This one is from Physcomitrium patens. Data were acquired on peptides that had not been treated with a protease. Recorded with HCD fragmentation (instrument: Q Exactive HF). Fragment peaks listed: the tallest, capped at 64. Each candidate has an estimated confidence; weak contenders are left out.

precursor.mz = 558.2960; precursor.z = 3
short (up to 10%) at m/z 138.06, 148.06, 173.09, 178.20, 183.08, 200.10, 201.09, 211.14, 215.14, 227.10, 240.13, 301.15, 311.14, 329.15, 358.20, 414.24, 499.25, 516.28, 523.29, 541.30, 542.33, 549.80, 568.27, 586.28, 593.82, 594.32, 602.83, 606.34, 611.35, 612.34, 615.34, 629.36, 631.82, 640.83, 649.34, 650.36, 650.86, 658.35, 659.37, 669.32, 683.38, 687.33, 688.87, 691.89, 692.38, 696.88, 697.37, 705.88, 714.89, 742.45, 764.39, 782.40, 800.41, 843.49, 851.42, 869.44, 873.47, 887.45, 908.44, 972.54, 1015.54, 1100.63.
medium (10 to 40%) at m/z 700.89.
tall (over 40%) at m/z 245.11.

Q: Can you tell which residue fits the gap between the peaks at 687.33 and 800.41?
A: Gap 113.08: leucine or isoleucine (L/I), residue mass 113.08.

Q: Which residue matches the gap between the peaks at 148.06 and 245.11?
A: Here the gap is 97.05, a match for proline (P) with its residue mass of 97.05.

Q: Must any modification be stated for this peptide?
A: Nope.

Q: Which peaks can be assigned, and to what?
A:
148.06	y1
245.11	y2
358.20	y3
658.35	y6
873.47	y8
201.09	b2
329.15	b3
586.28	b5
687.33	b6
800.41	b7
887.45	b8
1015.54	b9
714.89	b13^2+
227.10	y2-H2O
183.08	b2-H2O
311.14	b3-H2O
568.27	b5-H2O
669.32	b6-H2O
782.40	b7-H2O
869.44	b8-H2O
549.80	b10-H2O^2+
649.34	b12-H2O^2+
705.88	b13-H2O^2+
173.09	a2
301.15	a3
200.10	internal AQ
211.14	internal LP
215.14	internal TL
414.24	internal TAQL

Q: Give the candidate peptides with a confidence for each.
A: EAQKETLSKTAQLPE - 99%

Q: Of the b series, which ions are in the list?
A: b2, b3, b5, b6, b7, b8, b9 and b13.

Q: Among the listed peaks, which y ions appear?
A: y1, y2, y3, y6 and y8.